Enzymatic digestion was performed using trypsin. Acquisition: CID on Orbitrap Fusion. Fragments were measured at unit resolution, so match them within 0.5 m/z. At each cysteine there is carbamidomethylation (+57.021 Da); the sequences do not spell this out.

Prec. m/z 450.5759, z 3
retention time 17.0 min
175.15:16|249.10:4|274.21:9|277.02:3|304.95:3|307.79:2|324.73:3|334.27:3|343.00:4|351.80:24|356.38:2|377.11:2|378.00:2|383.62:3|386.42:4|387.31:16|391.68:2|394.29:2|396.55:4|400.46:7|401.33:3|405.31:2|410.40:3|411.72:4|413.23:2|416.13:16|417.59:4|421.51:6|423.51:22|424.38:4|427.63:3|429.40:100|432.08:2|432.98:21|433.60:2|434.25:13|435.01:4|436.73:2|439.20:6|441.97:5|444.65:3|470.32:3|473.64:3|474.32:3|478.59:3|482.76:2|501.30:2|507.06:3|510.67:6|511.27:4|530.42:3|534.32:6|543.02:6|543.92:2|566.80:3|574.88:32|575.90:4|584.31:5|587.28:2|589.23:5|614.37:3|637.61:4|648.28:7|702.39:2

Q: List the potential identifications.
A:
#1 SNKRTDNM[Oxidation]IVR, 0.99

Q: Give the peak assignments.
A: y1 (175.15), y2 (274.21), y5(2+) (324.73), b6(2+) (351.80), y3 (387.31), y7(2+) (432.98), y4 (534.32), y9(2+) (574.88), b5 (587.28), y5 (648.28), b6 (702.39)